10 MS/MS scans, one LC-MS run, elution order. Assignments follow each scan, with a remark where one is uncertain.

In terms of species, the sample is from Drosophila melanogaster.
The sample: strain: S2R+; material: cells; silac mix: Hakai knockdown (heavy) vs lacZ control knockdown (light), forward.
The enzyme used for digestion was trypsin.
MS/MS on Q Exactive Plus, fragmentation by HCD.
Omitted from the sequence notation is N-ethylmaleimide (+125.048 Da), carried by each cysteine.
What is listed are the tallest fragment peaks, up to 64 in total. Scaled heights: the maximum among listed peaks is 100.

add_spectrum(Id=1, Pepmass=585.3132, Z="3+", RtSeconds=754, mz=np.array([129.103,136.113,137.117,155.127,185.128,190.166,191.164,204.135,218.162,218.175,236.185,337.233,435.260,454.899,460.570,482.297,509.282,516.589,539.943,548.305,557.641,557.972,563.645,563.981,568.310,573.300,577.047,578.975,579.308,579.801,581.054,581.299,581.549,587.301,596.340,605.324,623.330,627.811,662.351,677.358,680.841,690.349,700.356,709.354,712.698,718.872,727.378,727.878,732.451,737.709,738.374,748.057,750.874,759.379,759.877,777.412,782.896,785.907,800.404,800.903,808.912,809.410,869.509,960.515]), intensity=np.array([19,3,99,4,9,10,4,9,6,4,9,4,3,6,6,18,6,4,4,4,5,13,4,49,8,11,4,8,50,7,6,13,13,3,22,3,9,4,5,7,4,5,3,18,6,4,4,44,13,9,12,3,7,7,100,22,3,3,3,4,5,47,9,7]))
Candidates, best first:
- K[Label:13C(6)15N(2)]VTGDM[Oxidation]QTHK[Label:13C(6)15N(2)]NPSLR[Label:13C(6)15N(4)], secure
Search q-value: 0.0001 | Protein match: Adenylyl cyclase-associated protein (capt, Q9VPX6) | Organism: Drosophila melanogaster
Ions assigned:
185.13 y1
218.18 b2-H2O
236.19 b2
337.23 b3
435.26 y7++
482.30 y4
509.28 b5
539.94 y14+++
563.98 prec-CH4SO+++
579.31 prec-H2O+++
579.80 b10++
596.34 y5
623.33 y10++
627.81 b11-H2O++
677.36 y12-CH4SO++
680.84 y11++
709.35 y12++
727.88 y13-CH4SO++
732.45 y6
750.87 y13-H2O++
759.88 y13++
777.41 y14-CH4SO++
800.40 y14-H2O++
800.90 y14-NH3++
809.41 y14++
869.51 y7

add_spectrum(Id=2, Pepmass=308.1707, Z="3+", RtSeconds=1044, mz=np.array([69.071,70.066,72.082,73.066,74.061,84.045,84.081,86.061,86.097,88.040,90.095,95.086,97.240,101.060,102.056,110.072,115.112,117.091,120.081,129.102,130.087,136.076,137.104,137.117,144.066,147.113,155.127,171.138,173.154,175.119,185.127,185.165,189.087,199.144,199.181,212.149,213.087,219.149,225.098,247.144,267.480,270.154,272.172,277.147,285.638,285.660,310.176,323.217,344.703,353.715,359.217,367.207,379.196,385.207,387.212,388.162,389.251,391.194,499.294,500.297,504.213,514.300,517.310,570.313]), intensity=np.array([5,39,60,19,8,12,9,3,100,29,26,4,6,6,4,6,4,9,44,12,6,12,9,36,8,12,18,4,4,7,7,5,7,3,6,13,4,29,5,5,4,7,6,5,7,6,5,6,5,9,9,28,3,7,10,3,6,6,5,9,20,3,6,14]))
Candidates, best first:
- DTK[Label:13C(6)15N(2)]PNFGK[Label:13C(6)15N(2)], favoured
Ions assigned:
70.07 imm(P)
74.06 imm(T)
88.04 a1
120.08 imm(F)
137.12 y1-H2O
155.13 y1
189.09 a2
212.15 y2
277.15 y5-NH3++
285.66 y5++
353.72 y6++
359.22 y3
570.31 y5

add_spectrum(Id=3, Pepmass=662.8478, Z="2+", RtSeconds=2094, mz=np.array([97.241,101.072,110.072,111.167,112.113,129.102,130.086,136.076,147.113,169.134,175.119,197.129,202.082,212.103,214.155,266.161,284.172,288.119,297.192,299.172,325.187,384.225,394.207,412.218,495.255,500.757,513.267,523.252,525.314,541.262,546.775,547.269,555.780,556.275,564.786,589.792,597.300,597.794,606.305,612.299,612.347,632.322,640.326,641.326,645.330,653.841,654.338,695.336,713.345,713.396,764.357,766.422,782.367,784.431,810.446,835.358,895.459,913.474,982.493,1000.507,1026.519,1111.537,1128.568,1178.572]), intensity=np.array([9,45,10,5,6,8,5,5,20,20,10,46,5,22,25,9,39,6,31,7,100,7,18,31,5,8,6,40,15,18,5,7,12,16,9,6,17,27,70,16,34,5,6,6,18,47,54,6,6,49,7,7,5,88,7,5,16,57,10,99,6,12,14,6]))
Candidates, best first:
- [Delta:H(2)C(2)]-LGQSEATSLQHK, favoured
Ions assigned:
101.07 imm(Q)
110.07 imm(H)
112.11 a1
129.10 y1-H2O
130.09 y1-NH3
147.11 y1
169.13 a2
197.13 b2
266.16 y2-H2O
284.17 y2
288.12 int. SEA
297.19 a3
325.19 b3
384.23 a4
394.21 b4-H2O
412.22 b4
500.76 y9++
513.27 a5
523.25 b5-H2O
525.31 y4
541.26 b5
555.78 y10-H2O++
556.28 y10-NH3++
564.79 y10++
589.79 b11++
612.30 b6
612.35 y5
653.84 prec-H2O++
654.34 prec-NH3++
695.34 b7-H2O
713.35 b7
713.40 y6
766.42 y7-H2O
782.37 b8-H2O
784.43 y7
895.46 b9-H2O
982.49 y9-H2O
1000.51 y9
1111.54 y10-NH3
1128.57 y10
1178.57 b11

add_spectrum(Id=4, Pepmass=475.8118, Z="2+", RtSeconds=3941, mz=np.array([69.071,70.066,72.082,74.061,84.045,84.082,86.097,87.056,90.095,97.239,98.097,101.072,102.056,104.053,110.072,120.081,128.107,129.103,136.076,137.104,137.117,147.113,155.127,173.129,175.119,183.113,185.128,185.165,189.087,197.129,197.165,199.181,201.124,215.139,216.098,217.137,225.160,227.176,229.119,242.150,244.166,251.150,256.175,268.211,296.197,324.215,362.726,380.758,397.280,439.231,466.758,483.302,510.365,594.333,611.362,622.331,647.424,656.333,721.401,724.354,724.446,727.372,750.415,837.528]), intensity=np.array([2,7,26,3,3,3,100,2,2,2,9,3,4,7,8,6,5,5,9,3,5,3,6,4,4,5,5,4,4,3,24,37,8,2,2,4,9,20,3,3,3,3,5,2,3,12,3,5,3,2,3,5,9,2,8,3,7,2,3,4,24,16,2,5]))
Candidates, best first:
- ILIQTNLK[Label:13C(6)15N(2)], secure
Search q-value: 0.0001 | Protein match: Uridine kinase (l(2)k01209, Q8MQK4) | Organism: Drosophila melanogaster
Ions assigned:
74.06 imm(T)
84.05 imm(Q-NH3)
86.10 imm(L/I)
87.06 imm(N)
101.07 imm(Q)
137.12 y1-H2O
155.13 y1
199.18 a2
216.10 int. TN
227.18 b2
242.15 int. IQ
268.21 y2
362.73 y6++
483.30 y4
594.33 y5-NH3
611.36 y5
724.45 y6
837.53 y7

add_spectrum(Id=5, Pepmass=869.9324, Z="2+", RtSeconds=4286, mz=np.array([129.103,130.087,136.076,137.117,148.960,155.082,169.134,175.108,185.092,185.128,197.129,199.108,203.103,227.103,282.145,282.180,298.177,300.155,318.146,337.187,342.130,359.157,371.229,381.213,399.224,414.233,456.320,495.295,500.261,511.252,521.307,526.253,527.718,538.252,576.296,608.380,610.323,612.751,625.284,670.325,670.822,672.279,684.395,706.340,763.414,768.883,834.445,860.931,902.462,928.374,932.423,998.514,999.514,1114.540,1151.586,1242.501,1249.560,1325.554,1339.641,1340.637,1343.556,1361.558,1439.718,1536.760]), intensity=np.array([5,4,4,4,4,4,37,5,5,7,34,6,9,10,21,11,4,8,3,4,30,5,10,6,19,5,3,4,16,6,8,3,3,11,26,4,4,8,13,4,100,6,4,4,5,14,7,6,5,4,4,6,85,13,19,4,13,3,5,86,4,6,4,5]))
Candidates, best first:
- TTPVPEDPPVYEAGTR[Label:13C(6)15N(4)], secure
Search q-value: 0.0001 | Protein match: tRNA (guanine(26)-N(2))-dimethyltransferase (Trm1, Q9VK89) | Organism: Drosophila melanogaster
Ions assigned:
136.08 imm(Y)
169.13 int. PV-CO
175.11 a2
185.09 b2-H2O
185.13 y1
197.13 int. PV
199.11 int. TP
203.10 b2
227.10 int. PE
282.15 b3-H2O
298.18 int. TPV
300.16 b3
342.13 int. PED
359.16 int. EAGT
371.23 a4
381.21 b4-H2O
399.22 b4
414.23 y4
500.26 y9++
526.25 y5-NH3
538.25 int. PVPED
670.82 y12++
706.34 y6
768.88 y14++
860.93 prec-H2O++
902.46 y8
999.51 y9
1114.54 y10
1340.64 y12
1439.72 y13
1536.76 y14

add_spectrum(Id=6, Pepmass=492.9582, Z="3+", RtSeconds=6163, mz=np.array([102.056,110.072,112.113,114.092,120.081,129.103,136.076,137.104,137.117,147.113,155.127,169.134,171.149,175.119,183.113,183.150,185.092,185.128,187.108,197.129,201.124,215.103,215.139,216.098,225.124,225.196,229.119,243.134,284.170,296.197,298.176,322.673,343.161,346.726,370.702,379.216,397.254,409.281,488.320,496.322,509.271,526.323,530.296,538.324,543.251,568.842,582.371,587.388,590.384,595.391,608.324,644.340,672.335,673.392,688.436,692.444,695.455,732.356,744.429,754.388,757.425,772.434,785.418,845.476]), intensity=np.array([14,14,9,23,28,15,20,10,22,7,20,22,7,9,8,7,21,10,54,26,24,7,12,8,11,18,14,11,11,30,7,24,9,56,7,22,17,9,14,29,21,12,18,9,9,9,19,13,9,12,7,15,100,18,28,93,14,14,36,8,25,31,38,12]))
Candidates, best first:
- NIR[Label:13C(6)15N(4)]DYIPVVIEK[Label:13C(6)15N(2)], secure
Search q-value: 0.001 | Protein match: Tyrosyl-DNA phosphodiesterase 1 (Tdp1, Q9VQM4) | Organism: Drosophila melanogaster
Ions assigned:
102.06 imm(E)
136.08 imm(Y)
137.12 y1-H2O
155.13 y1
284.17 y2
296.20 int. PVV
346.73 y6++
397.25 y3
409.28 int. IPVV
496.32 y4
509.27 b4
538.32 int. PVVIE
595.39 y5
644.34 a5
672.34 b5
673.39 y11-NH3++
692.44 y6
757.43 a6
785.42 b6

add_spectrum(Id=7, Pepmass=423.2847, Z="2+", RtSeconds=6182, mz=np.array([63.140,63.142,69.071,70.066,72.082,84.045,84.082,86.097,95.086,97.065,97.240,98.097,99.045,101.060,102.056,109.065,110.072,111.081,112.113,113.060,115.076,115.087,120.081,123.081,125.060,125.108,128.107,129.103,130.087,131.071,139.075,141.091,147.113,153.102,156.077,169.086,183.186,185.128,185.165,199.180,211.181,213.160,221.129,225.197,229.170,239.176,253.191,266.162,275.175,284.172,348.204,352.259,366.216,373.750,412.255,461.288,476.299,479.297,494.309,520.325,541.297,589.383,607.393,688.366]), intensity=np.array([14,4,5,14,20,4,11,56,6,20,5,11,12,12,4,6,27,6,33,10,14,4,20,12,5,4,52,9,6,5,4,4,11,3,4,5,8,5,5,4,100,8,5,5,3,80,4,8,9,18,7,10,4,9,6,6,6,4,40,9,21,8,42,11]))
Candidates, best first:
- [Delta:H(2)C(2)]-VLLPLHK, uncertain
Ions assigned:
70.07 imm(P)
72.08 imm(V)
84.08 imm(K-NH3)
86.10 imm(L/I)
98.10 a1
110.07 imm(H)
129.10 y1-H2O
130.09 y1-NH3
147.11 y1
211.18 a2
239.18 b2
266.16 y2-H2O
284.17 y2
348.20 int. PLH
352.26 b3
461.29 int. LPLH
476.30 y4-H2O
494.31 y4
607.39 y5

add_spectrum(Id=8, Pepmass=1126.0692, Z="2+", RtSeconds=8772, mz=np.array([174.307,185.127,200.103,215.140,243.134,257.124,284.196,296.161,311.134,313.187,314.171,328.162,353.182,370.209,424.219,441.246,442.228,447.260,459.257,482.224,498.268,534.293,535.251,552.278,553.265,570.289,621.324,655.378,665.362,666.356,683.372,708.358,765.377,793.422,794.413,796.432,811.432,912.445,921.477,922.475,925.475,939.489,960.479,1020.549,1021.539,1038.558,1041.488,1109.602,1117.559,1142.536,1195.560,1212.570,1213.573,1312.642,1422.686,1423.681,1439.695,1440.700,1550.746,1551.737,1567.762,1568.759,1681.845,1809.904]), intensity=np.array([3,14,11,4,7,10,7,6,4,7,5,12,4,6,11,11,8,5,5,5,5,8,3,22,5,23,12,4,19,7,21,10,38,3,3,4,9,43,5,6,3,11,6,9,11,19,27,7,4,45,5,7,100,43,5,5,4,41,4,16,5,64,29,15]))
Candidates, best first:
- ELAQQIQQVATEFGSSSYVR[Label:13C(6)15N(4)], secure
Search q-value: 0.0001
Ions assigned:
185.13 y1
200.10 int. AQ
215.14 a2
243.13 b2
257.12 int. QQ
284.20 y2
296.16 b3-H2O
313.19 int. LAQ
314.17 b3
328.16 int. AQQ
370.21 int. QQI
424.22 b4-H2O
441.25 int. LAQQ
442.23 b4
447.26 y3
498.27 int. QQIQ
534.29 y4
552.28 b5-H2O
553.27 b5-NH3
570.29 b5
621.32 y5
655.38 a6
665.36 b6-H2O
683.37 b6
708.36 y6
765.38 y7
793.42 b7-H2O
794.41 b7-NH3
811.43 b7
912.45 y8
921.48 b8-H2O
922.48 b8-H2O M+1
939.49 b8
960.48 y17-H2O++
1020.55 b9-H2O
1021.54 b9-NH3
1038.56 b9
1041.49 y9
1109.60 b10
1117.56 prec-NH3++
1142.54 y10
1195.56 y11-H2O
1213.57 y11
1312.64 y12
1422.69 y13-H2O
1423.68 y13-NH3
1440.70 y13
1550.75 y14-H2O
1551.74 y14-NH3
1568.76 y14
1681.85 y15
1809.90 y16

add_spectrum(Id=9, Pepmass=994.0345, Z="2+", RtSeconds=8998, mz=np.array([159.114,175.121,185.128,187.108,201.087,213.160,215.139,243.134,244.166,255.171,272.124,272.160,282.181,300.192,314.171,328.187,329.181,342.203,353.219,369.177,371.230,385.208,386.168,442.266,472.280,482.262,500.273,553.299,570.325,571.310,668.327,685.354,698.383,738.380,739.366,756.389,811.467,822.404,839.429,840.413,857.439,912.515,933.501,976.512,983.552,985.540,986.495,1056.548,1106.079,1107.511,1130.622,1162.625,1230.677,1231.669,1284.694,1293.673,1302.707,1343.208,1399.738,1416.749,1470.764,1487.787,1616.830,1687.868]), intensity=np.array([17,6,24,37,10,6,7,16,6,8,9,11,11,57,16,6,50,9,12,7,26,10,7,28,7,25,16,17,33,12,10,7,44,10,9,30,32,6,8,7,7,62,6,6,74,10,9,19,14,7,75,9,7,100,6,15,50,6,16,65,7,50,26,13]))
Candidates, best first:
- SVLAEANATFATLQQLGSR[Label:13C(6)15N(4)], secure
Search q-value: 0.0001
Ions assigned:
159.11 a2
185.13 y1
187.11 b2
201.09 int. AE
213.16 int. VL
215.14 int. TL
272.12 int. AEA
272.16 y2
282.18 b3-H2O
300.19 b3
314.17 int. LAE
329.18 y3
353.22 b4-H2O
371.23 b4
385.21 int. LAEA
386.17 int. AEAN
442.27 y4
472.28 a5
482.26 b5-H2O
500.27 b5
553.30 b6-H2O
570.33 y5
571.31 b6
668.33 b7-NH3
685.35 b7
698.38 y6
738.38 b8-H2O
739.37 b8-NH3
756.39 b8
811.47 y7
839.43 b9-H2O
840.41 b9-NH3
857.44 b9
912.52 y8
983.55 y9
986.50 b10-H2O
1130.62 y10
1231.67 y11
1284.69 y12-H2O
1302.71 y12
1416.75 y13
1470.76 y14-NH3
1487.79 y14
1616.83 y15
1687.87 y16

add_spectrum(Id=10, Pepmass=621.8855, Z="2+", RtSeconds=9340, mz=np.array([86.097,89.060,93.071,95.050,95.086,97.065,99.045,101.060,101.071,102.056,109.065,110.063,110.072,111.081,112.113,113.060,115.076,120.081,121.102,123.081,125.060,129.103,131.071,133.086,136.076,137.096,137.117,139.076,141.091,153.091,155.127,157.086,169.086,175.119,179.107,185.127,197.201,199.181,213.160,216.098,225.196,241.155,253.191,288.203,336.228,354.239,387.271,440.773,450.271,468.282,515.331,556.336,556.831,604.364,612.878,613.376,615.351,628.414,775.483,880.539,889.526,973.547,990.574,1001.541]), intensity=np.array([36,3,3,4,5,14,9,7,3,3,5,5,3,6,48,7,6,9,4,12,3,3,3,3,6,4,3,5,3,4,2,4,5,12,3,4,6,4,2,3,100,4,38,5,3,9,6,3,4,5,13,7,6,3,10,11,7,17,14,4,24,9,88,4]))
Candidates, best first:
- [Delta:H(2)C(2)]-LLTNFLQVLR, favoured
Ions assigned:
86.10 imm(L/I)
101.07 imm(Q)
112.11 a1
120.08 imm(F)
175.12 y1
213.16 int. VL
216.10 int. TN
225.20 a2
253.19 b2
288.20 y2
336.23 b3-H2O
354.24 b3
387.27 y3
450.27 b4-H2O
468.28 b4
515.33 y4
612.88 prec-H2O++
613.38 prec-H2O++ M+1
615.35 b5
628.41 y5
775.48 y6
889.53 y7
973.55 y8-NH3
990.57 y8